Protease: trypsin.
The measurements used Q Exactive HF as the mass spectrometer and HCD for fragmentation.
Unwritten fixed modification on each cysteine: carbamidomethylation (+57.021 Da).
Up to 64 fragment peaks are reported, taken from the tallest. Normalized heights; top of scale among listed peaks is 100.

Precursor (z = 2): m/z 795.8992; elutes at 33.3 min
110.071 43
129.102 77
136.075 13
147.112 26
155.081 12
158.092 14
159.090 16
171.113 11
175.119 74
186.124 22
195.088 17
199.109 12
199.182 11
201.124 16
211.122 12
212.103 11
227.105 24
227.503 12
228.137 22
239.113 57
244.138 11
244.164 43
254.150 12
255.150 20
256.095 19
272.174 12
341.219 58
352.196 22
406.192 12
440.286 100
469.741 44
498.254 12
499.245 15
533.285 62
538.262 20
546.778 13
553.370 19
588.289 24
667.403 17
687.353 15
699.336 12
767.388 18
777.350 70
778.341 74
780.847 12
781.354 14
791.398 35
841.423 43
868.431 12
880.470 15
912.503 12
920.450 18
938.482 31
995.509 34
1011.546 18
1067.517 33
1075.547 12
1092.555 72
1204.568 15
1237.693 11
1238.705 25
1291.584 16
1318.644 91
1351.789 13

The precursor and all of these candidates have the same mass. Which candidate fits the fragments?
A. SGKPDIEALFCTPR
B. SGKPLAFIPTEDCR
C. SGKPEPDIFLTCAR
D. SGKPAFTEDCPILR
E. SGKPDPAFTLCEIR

(C)
Tally of matched b and y ions: 3 for A, 2 for B, 10 for C, 2 for D and 5 for E.

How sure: confident, 99%
Peak labels:
158.092	y1-NH3
175.119	y1
255.150	b3-H2O
352.196	b4-H2O
406.192	y3
498.254	y8²⁺
499.245	b5
538.262	y9-NH3²⁺
546.778	y9²⁺
699.336	PEPDIF internal
767.388	y6
880.470	y7
995.509	y8
1092.555	y9
1204.568	y10-NH3
1318.644	y11